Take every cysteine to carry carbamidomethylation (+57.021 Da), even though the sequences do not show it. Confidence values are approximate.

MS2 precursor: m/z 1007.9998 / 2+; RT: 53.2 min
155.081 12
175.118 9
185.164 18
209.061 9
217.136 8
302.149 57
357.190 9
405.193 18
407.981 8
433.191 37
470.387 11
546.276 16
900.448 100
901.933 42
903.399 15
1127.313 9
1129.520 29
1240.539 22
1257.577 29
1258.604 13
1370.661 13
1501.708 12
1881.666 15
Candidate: VIPGFMIQGGDPNSKSPDR
Estimated probability: 90%
Modified residues: none
Chemical formula: C87H139N25O28S
Calculated monoisotopic mass: 2013.9942 Da
Precursor error: -4.5 ppm
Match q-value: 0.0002
From protein: Peptidyl-prolyl cis-trans isomerase (ppiB, A0A0K2GAE0)
Taxon: Nitrospira moscoviensis
Stretches of unproven order: V1-I2, P3-F5, G9-D11, P12-D18
Labelled peaks:
155.081 12 internal PG
175.118 9 y1
185.164 18 a2
209.061 9 none
217.136 8 none
302.149 57 internal PGF
357.190 9 none
405.193 18 none
407.981 8 none
433.191 37 internal PGFM
470.387 11 none
546.276 16 internal PGFMI
900.448 100 y8
901.933 42 y17^2
903.399 15 none
1127.313 9 none
1129.520 29 y11
1240.539 22 y12-NH3
1257.577 29 y12
1258.604 13 none
1370.661 13 y13
1501.708 12 y14
1881.666 15 none

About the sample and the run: Biological source: Nitrospira moscoviensis. Sample details: run type: fraction series; strain: M-1; genome: NZ_CP011801.1; material: cells; medium: NOB mineral salts medium with nitrite; setting: membrane bioreactor, steady state; extract: soluble protein fraction, high pH reversed-phase fractionated; fraction: high pH fraction 7. Cleavage enzyme: trypsin. Analysis was carried out on Q Exactive.